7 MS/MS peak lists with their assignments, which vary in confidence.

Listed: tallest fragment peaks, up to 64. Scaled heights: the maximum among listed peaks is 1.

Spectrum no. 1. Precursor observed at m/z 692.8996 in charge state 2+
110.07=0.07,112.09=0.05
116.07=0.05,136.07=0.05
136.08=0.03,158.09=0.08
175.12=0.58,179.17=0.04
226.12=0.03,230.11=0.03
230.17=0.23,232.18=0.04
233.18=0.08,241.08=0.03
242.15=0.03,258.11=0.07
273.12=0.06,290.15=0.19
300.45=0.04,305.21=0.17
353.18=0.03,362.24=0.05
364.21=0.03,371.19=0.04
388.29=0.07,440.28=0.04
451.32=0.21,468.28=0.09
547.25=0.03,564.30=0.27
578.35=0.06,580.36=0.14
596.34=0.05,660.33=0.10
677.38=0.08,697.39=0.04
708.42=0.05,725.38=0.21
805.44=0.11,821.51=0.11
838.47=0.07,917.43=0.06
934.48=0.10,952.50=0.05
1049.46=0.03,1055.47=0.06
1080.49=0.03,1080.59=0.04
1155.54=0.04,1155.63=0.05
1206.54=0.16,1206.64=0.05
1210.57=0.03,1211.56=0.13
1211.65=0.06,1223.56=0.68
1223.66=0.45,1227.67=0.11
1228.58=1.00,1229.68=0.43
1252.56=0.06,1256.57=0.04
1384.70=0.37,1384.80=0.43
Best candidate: [+304.2071]-GSDLQEK[+304.2071]
Match probability: 0.60
Other candidates: anything else, 0.40
Interpreted peaks:
110.07=0.07 (?),112.09=0.05 (?)
116.07=0.05 (?),136.07=0.05 (?)
136.08=0.03 (?),158.09=0.08 (?)
175.12=0.58 (?),179.17=0.04 (?)
226.12=0.03 (?),230.11=0.03 (?)
230.17=0.23 (?),232.18=0.04 (?)
233.18=0.08 (?),241.08=0.03 (?)
242.15=0.03 (?),258.11=0.07 (?)
273.12=0.06 (?),290.15=0.19 (?)
300.45=0.04 (?),305.21=0.17 (intact tag)
353.18=0.03 (?),362.24=0.05 (b1)
364.21=0.03 (?),371.19=0.04 (?)
388.29=0.07 (?),440.28=0.04 (?)
451.32=0.21 (y1),468.28=0.09 (?)
547.25=0.03 (?),564.30=0.27 (b3)
578.35=0.06 (?),580.36=0.14 (y2)
596.34=0.05 (?),660.33=0.10 (?)
677.38=0.08 (b4),697.39=0.04 (?)
708.42=0.05 (y3),725.38=0.21 (?)
805.44=0.11 (b5),821.51=0.11 (y4)
838.47=0.07 (?),917.43=0.06 (?)
934.48=0.10 (b6),952.50=0.05 (?)
1049.46=0.03 (?),1055.47=0.06 (?)
1080.49=0.03 (?),1080.59=0.04 (?)
1155.54=0.04 (?),1155.63=0.05 (?)
1206.54=0.16 (?),1206.64=0.05 (?)
1210.57=0.03 (?),1211.56=0.13 (?)
1211.65=0.06 (?),1223.56=0.68 (?)
1223.66=0.45 (?),1227.67=0.11 (?)
1228.58=1.00 (?),1229.68=0.43 (?)
1252.56=0.06 (?),1256.57=0.04 (?)
1384.70=0.37 (?),1384.80=0.43 (precursor)

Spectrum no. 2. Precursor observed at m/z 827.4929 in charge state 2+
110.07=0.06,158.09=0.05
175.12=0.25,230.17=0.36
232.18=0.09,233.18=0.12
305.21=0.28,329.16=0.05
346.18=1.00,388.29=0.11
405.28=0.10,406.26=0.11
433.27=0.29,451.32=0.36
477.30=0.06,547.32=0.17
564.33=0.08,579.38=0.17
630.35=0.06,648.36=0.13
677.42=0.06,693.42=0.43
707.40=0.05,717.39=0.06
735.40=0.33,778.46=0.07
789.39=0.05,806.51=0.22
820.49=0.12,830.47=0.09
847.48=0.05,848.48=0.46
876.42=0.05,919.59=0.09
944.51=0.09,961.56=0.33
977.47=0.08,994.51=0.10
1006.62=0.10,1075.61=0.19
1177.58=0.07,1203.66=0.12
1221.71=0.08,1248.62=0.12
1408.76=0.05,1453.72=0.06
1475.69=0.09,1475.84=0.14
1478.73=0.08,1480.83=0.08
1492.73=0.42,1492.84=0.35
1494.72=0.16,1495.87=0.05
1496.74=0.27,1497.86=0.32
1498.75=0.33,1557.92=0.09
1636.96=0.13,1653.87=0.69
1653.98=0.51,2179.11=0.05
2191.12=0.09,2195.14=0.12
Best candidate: [+304.2071]-QNTSLINQK[+304.2071]
Match probability: 0.99
Share of listed intensity explained: 41%
Cleavages seen: 8 of 8
Residues the ladder does not order: none
Interpreted peaks:
110.07=0.06 (?),158.09=0.05 (?)
175.12=0.25 (?),230.17=0.36 (?)
232.18=0.09 (?),233.18=0.12 (?)
305.21=0.28 (intact tag),329.16=0.05 (?)
346.18=1.00 (?),388.29=0.11 (?)
405.28=0.10 (a1),406.26=0.11 (?)
433.27=0.29 (b1),451.32=0.36 (y1)
477.30=0.06 (?),547.32=0.17 (b2)
564.33=0.08 (?),579.38=0.17 (y2)
630.35=0.06 (b3-H2O),648.36=0.13 (b3)
677.42=0.06 (?),693.42=0.43 (y3)
707.40=0.05 (a4),717.39=0.06 (b4-H2O)
735.40=0.33 (b4),778.46=0.07 (?)
789.39=0.05 (?),806.51=0.22 (y4)
820.49=0.12 (a5),830.47=0.09 (b5-H2O)
847.48=0.05 (?),848.48=0.46 (b5)
876.42=0.05 (?),919.59=0.09 (y5)
944.51=0.09 (?),961.56=0.33 (b6)
977.47=0.08 (?),994.51=0.10 (?)
1006.62=0.10 (y6),1075.61=0.19 (b7)
1177.58=0.07 (?),1203.66=0.12 (b8)
1221.71=0.08 (y8),1248.62=0.12 (?)
1408.76=0.05 (?),1453.72=0.06 (?)
1475.69=0.09 (?),1475.84=0.14 (?)
1478.73=0.08 (?),1480.83=0.08 (?)
1492.73=0.42 (?),1492.84=0.35 (?)
1494.72=0.16 (?),1495.87=0.05 (?)
1496.74=0.27 (?),1497.86=0.32 (?)
1498.75=0.33 (?),1557.92=0.09 (?)
1636.96=0.13 (?),1653.87=0.69 (?)
1653.98=0.51 (precursor),2179.11=0.05 (?)
2191.12=0.09 (?),2195.14=0.12 (?)

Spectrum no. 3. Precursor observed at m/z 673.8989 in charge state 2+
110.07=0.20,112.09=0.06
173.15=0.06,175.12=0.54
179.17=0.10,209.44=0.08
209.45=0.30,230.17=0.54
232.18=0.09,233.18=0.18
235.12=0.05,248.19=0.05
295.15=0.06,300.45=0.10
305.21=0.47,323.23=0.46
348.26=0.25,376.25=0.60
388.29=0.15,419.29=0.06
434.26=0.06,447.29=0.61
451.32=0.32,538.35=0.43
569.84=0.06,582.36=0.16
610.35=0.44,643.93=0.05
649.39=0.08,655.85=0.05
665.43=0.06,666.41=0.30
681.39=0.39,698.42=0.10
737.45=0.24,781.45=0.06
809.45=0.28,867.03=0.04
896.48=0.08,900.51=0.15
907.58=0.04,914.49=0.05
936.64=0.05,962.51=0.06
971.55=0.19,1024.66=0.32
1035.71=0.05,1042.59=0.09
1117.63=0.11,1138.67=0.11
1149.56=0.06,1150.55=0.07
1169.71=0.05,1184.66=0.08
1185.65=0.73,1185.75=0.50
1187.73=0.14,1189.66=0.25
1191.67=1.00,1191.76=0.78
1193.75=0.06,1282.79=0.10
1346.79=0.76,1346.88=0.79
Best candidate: [+304.2071]-AAYAQSK[+304.2071]
Match probability: 0.99
Share of listed intensity explained: 40%
Cleavages seen: 6 of 6
Residues the ladder does not order: none
Interpreted peaks:
110.07=0.20 (?),112.09=0.06 (?)
173.15=0.06 (?),175.12=0.54 (?)
179.17=0.10 (?),209.44=0.08 (?)
209.45=0.30 (?),230.17=0.54 (?)
232.18=0.09 (?),233.18=0.18 (?)
235.12=0.05 (?),248.19=0.05 (?)
295.15=0.06 (?),300.45=0.10 (?)
305.21=0.47 (intact tag),323.23=0.46 (?)
348.26=0.25 (a1),376.25=0.60 (b1)
388.29=0.15 (?),419.29=0.06 (a2)
434.26=0.06 (?),447.29=0.61 (b2)
451.32=0.32 (y1),538.35=0.43 (y2)
569.84=0.06 (?),582.36=0.16 (a3)
610.35=0.44 (b3),643.93=0.05 (?)
649.39=0.08 (y3-NH3),655.85=0.05 (?)
665.43=0.06 (?),666.41=0.30 (y3)
681.39=0.39 (b4),698.42=0.10 (?)
737.45=0.24 (y4),781.45=0.06 (a5)
809.45=0.28 (b5),867.03=0.04 (?)
896.48=0.08 (b6),900.51=0.15 (y5)
907.58=0.04 (?),914.49=0.05 (?)
936.64=0.05 (?),962.51=0.06 (?)
971.55=0.19 (y6),1024.66=0.32 (?)
1035.71=0.05 (?),1042.59=0.09 (?)
1117.63=0.11 (?),1138.67=0.11 (?)
1149.56=0.06 (?),1150.55=0.07 (?)
1169.71=0.05 (?),1184.66=0.08 (?)
1185.65=0.73 (?),1185.75=0.50 (?)
1187.73=0.14 (?),1189.66=0.25 (?)
1191.67=1.00 (?),1191.76=0.78 (?)
1193.75=0.06 (?),1282.79=0.10 (?)
1346.79=0.76 (precursor),1346.88=0.79 (?)

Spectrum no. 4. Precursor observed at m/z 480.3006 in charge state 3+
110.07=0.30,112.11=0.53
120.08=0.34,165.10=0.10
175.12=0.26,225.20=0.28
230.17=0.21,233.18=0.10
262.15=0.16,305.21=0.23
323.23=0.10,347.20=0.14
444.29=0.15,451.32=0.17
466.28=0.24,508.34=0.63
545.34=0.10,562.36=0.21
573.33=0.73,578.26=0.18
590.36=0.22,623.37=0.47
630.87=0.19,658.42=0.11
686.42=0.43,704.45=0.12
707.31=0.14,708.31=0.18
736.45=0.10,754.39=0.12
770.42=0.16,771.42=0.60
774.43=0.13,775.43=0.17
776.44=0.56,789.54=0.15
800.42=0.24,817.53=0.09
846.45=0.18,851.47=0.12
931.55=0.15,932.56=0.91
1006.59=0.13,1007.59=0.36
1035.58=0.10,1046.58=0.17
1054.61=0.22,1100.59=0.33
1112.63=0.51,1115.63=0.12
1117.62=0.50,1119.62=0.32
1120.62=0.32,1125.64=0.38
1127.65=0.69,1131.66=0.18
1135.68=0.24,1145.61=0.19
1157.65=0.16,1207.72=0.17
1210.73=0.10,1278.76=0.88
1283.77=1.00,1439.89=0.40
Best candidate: [+304.2071]-RELIDGK[+304.2071]
Match probability: 0.99
Share of listed intensity explained: 20%
Cleavages seen: 5 of 6
Residues the ladder does not order: R1-E2
Interpreted peaks:
110.07=0.30 (?),112.11=0.53 (?)
120.08=0.34 (?),165.10=0.10 (?)
175.12=0.26 (?),225.20=0.28 (?)
230.17=0.21 (?),233.18=0.10 (?)
262.15=0.16 (?),305.21=0.23 (intact tag)
323.23=0.10 (?),347.20=0.14 (?)
444.29=0.15 (?),451.32=0.17 (y1)
466.28=0.24 (b5²⁺),508.34=0.63 (y2)
545.34=0.10 (?),562.36=0.21 (a2)
573.33=0.73 (b2-NH3),578.26=0.18 (?)
590.36=0.22 (b2),623.37=0.47 (y3)
630.87=0.19 (?),658.42=0.11 (?)
686.42=0.43 (b3-NH3),704.45=0.12 (?)
707.31=0.14 (?),708.31=0.18 (?)
736.45=0.10 (y4),754.39=0.12 (?)
770.42=0.16 (?),771.42=0.60 (?)
774.43=0.13 (?),775.43=0.17 (?)
776.44=0.56 (?),789.54=0.15 (?)
800.42=0.24 (?),817.53=0.09 (?)
846.45=0.18 (?),851.47=0.12 (?)
931.55=0.15 (b5),932.56=0.91 (?)
1006.59=0.13 (?),1007.59=0.36 (?)
1035.58=0.10 (?),1046.58=0.17 (?)
1054.61=0.22 (?),1100.59=0.33 (?)
1112.63=0.51 (?),1115.63=0.12 (?)
1117.62=0.50 (?),1119.62=0.32 (?)
1120.62=0.32 (?),1125.64=0.38 (?)
1127.65=0.69 (?),1131.66=0.18 (?)
1135.68=0.24 (?),1145.61=0.19 (?)
1157.65=0.16 (?),1207.72=0.17 (?)
1210.73=0.10 (?),1278.76=0.88 (?)
1283.77=1.00 (?),1439.89=0.40 (?)

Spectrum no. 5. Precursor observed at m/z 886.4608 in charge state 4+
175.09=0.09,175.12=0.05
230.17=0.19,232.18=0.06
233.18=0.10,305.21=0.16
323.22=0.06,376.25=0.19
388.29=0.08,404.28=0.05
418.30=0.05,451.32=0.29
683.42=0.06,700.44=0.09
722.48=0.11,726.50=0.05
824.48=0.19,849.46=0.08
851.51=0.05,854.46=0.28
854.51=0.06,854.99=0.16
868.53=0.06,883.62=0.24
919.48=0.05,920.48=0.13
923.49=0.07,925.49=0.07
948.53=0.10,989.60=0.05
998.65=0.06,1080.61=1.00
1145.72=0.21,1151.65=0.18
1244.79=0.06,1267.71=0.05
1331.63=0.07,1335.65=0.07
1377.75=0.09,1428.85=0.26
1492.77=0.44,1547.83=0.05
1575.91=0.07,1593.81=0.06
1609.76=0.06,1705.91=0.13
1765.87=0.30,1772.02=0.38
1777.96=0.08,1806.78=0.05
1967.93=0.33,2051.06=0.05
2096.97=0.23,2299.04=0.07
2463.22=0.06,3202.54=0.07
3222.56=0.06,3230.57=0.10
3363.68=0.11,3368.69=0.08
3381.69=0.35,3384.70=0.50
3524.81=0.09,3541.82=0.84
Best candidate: [+304.2071]-APARPAPDAPEDTGDSDEW[+15.9949]VFDK[+304.2071]K[+304.2071]
Match probability: 0.90
Share of listed intensity explained: 47%
Cleavages seen: 16 of 23
Residues the ladder does not order: P2-R4, P5-A6, P7-D8, P10-E11, G14-D15, S16-D17
Interpreted peaks:
175.09=0.09 (?),175.12=0.05 (?)
230.17=0.19 (?),232.18=0.06 (?)
233.18=0.10 (?),305.21=0.16 (intact tag)
323.22=0.06 (?),376.25=0.19 (b1)
388.29=0.08 (?),404.28=0.05 (?)
418.30=0.05 (?),451.32=0.29 (y1)
683.42=0.06 (b4-NH3),700.44=0.09 (b4)
722.48=0.11 (?),726.50=0.05 (?)
824.48=0.19 (?),849.46=0.08 (?)
851.51=0.05 (b6-NH3),854.46=0.28 (?)
854.51=0.06 (?),854.99=0.16 (?)
868.53=0.06 (b6),883.62=0.24 (y2)
919.48=0.05 (?),920.48=0.13 (?)
923.49=0.07 (?),925.49=0.07 (?)
948.53=0.10 (?),989.60=0.05 (?)
998.65=0.06 (y3),1080.61=1.00 (b8)
1145.72=0.21 (y4),1151.65=0.18 (b9)
1244.79=0.06 (y5),1267.71=0.05 (?)
1331.63=0.07 (?),1335.65=0.07 (?)
1377.75=0.09 (b11),1428.85=0.26 (y6-H2O)
1492.77=0.44 (b12),1547.83=0.05 (?)
1575.91=0.07 (y7),1593.81=0.06 (b13)
1609.76=0.06 (?),1705.91=0.13 (?)
1765.87=0.30 (b15),1772.02=0.38 (?)
1777.96=0.08 (y9),1806.78=0.05 (?)
1967.93=0.33 (b17),2051.06=0.05 (y12)
2096.97=0.23 (b18),2299.04=0.07 (b19)
2463.22=0.06 (y16),3202.54=0.07 (?)
3222.56=0.06 (?),3230.57=0.10 (?)
3363.68=0.11 (?),3368.69=0.08 (?)
3381.69=0.35 (?),3384.70=0.50 (?)
3524.81=0.09 (?),3541.82=0.84 (?)

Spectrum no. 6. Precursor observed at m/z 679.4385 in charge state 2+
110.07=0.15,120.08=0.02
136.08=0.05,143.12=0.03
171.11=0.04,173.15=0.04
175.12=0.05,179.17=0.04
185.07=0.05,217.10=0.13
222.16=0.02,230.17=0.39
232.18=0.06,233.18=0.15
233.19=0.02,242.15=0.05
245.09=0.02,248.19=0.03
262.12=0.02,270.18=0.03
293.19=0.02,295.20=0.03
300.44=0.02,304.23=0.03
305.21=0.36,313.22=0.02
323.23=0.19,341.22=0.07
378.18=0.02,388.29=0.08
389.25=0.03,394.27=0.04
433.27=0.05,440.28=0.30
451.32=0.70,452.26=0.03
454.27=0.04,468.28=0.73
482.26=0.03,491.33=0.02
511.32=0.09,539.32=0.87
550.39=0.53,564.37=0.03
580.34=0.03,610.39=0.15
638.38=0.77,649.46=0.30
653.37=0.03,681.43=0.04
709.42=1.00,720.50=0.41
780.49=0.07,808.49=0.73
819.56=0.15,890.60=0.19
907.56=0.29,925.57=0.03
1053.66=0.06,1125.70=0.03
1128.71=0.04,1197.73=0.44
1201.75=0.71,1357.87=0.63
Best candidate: [+304.2071]-YAVAVVK[+304.2071]
Match probability: 0.99
Share of listed intensity explained: 73%
Cleavages seen: 6 of 6
Residues the ladder does not order: none
Interpreted peaks:
110.07=0.15 (?),120.08=0.02 (?)
136.08=0.05 (imm(Y)),143.12=0.03 (internal AV-CO)
171.11=0.04 (internal AV),173.15=0.04 (?)
175.12=0.05 (?),179.17=0.04 (?)
185.07=0.05 (?),217.10=0.13 (?)
222.16=0.02 (?),230.17=0.39 (?)
232.18=0.06 (?),233.18=0.15 (?)
233.19=0.02 (?),242.15=0.05 (internal AVA)
245.09=0.02 (?),248.19=0.03 (?)
262.12=0.02 (?),270.18=0.03 (internal VAV)
293.19=0.02 (?),295.20=0.03 (?)
300.44=0.02 (?),304.23=0.03 (?)
305.21=0.36 (intact tag),313.22=0.02 (?)
323.23=0.19 (?),341.22=0.07 (internal AVAV)
378.18=0.02 (?),388.29=0.08 (?)
389.25=0.03 (?),394.27=0.04 (?)
433.27=0.05 (?),440.28=0.30 (a1)
451.32=0.70 (y1),452.26=0.03 (?)
454.27=0.04 (?),468.28=0.73 (b1)
482.26=0.03 (?),491.33=0.02 (?)
511.32=0.09 (a2),539.32=0.87 (b2)
550.39=0.53 (y2),564.37=0.03 (?)
580.34=0.03 (?),610.39=0.15 (a3)
638.38=0.77 (b3),649.46=0.30 (y3)
653.37=0.03 (?),681.43=0.04 (a4)
709.42=1.00 (b4),720.50=0.41 (y4)
780.49=0.07 (a5),808.49=0.73 (b5)
819.56=0.15 (y5),890.60=0.19 (y6)
907.56=0.29 (b6),925.57=0.03 (?)
1053.66=0.06 (?),1125.70=0.03 (?)
1128.71=0.04 (?),1197.73=0.44 (?)
1201.75=0.71 (?),1357.87=0.63 (precursor)

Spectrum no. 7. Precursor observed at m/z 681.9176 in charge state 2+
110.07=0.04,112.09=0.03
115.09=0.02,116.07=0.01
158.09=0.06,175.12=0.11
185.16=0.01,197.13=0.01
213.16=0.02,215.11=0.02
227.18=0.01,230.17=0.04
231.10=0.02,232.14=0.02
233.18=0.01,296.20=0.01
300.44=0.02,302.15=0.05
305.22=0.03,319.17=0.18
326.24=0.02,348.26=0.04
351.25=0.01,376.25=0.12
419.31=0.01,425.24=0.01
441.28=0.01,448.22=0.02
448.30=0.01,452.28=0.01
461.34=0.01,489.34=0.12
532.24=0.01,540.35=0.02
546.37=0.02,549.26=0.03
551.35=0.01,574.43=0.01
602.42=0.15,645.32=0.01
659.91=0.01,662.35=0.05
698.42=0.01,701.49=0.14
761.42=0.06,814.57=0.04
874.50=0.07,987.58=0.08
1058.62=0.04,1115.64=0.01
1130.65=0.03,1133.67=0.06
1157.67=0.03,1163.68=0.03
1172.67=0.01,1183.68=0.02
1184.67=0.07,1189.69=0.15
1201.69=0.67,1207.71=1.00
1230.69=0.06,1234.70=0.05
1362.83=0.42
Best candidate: [+304.2071]-ALIVLTESGR
Match probability: 0.99
Share of listed intensity explained: 42%
Cleavages seen: 9 of 9
Residues the ladder does not order: none
Interpreted peaks:
110.07=0.04 (?),112.09=0.03 (imm(R-NH3))
115.09=0.02 (?),116.07=0.01 (?)
158.09=0.06 (y1-NH3),175.12=0.11 (y1)
185.16=0.01 (?),197.13=0.01 (?)
213.16=0.02 (?),215.11=0.02 (y2-NH3)
227.18=0.01 (?),230.17=0.04 (?)
231.10=0.02 (?),232.14=0.02 (y2)
233.18=0.01 (?),296.20=0.01 (?)
300.44=0.02 (?),302.15=0.05 (y3-NH3)
305.22=0.03 (intact tag),319.17=0.18 (y3)
326.24=0.02 (internal LIV),348.26=0.04 (a1)
351.25=0.01 (?),376.25=0.12 (b1)
419.31=0.01 (?),425.24=0.01 (?)
441.28=0.01 (?),448.22=0.02 (y4)
448.30=0.01 (?),452.28=0.01 (?)
461.34=0.01 (a2),489.34=0.12 (b2)
532.24=0.01 (y5-NH3),540.35=0.02 (?)
546.37=0.02 (?),549.26=0.03 (y5)
551.35=0.01 (?),574.43=0.01 (a3)
602.42=0.15 (b3),645.32=0.01 (y6-NH3)
659.91=0.01 (?),662.35=0.05 (y6)
698.42=0.01 (?),701.49=0.14 (b4)
761.42=0.06 (y7),814.57=0.04 (b5)
874.50=0.07 (y8),987.58=0.08 (y9)
1058.62=0.04 (?),1115.64=0.01 (?)
1130.65=0.03 (?),1133.67=0.06 (?)
1157.67=0.03 (?),1163.68=0.03 (?)
1172.67=0.01 (?),1183.68=0.02 (?)
1184.67=0.07 (?),1189.69=0.15 (?)
1201.69=0.67 (?),1207.71=1.00 (?)
1230.69=0.06 (?),1234.70=0.05 (?)
1362.83=0.42 (precursor)

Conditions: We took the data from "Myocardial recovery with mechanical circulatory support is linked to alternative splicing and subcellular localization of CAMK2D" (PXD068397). organism=Homo sapiens. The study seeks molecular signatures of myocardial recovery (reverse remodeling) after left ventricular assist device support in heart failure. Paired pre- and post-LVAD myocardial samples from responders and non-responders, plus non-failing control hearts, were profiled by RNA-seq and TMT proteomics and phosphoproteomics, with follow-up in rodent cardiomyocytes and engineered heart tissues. Peptides were produced with trypsin as the protease. Instrument: Q Exactive HF-X. Fragment peaks have been charge-reduced to 1+ wherever their charge could be determined.